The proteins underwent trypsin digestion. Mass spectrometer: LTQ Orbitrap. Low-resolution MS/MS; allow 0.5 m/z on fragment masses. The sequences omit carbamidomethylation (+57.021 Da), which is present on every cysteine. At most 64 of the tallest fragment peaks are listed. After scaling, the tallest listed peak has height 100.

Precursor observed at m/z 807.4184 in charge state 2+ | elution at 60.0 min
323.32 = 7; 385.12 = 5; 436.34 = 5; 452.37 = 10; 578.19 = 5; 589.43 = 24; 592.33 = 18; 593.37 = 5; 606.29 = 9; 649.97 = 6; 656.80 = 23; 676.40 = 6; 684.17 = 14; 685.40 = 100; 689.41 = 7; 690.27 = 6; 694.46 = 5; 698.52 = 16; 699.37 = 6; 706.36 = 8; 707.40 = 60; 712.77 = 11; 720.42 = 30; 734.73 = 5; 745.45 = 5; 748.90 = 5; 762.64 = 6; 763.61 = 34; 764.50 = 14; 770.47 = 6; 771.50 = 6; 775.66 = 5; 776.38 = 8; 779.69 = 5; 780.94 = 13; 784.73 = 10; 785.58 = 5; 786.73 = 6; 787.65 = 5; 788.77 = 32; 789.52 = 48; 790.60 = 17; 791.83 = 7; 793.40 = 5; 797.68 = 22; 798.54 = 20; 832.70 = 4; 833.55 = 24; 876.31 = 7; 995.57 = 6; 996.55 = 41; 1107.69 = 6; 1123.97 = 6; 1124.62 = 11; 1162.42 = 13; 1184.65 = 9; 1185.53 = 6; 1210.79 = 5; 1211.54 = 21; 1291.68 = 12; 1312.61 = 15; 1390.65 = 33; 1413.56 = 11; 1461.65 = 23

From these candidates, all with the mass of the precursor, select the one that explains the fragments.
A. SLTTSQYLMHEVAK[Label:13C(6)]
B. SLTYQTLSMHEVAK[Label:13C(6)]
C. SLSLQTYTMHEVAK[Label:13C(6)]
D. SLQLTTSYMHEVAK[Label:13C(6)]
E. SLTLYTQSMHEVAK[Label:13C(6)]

SLTTSQYLMHEVAK[Label:13C(6)], candidate A. Matches (b and y ions) = 19 for A, 15 for B, 12 for C, 11 for D and 14 for E.

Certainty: very strong
Explained peaks:
323.32	y3
385.12	b4-18
452.37	y4
589.43	y5
606.29	y10(2+)
656.80	y11(2+)
698.52	y12-18(2+)
707.40	y12(2+)
720.42	y6
833.55	y7
876.31	b8-18
996.55	y8
1124.62	y9
1162.42	b10
1211.54	y10
1291.68	b11
1312.61	y11
1390.65	b12
1413.56	y12
1461.65	b13